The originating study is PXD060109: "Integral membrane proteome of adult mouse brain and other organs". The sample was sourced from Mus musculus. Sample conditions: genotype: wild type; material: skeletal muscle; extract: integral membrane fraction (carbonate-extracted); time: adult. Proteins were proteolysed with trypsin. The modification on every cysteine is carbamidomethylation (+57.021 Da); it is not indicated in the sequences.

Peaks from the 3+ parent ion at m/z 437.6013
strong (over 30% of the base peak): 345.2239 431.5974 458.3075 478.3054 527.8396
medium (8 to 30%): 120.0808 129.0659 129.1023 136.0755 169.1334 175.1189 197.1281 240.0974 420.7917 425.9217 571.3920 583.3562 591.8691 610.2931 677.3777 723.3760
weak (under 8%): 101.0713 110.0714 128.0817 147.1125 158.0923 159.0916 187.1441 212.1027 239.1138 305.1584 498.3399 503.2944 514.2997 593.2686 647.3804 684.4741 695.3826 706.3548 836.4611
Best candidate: QQVDRLLLGLR
Chance of being right: 99%
Mods: none
Elemental formula: C57H103N19O16
Theoretical neutral mass: 1309.7830 Da
Explained intensity: 73%
Taxon: Mus musculus
Neutral mass: 1309.782 Da
Identified fragments:
431.5974	parent-18(3+)
527.8396	y9(2+)
458.3075	y4
345.2239	y3
478.3054	y8(2+)
175.1189	y1
420.7917	y7(2+)
610.2931	b5-17
240.0974	b2-17
723.3760	b6-17
571.3920	y5
591.8691	y10(2+)
583.3562	y10-17(2+)
836.4611	b7-17
158.0923	y1-17
239.1138	b2-18
101.0713	a1
503.2944	b9-18(2+)
305.1584	b5-18(2+)
684.4741	y6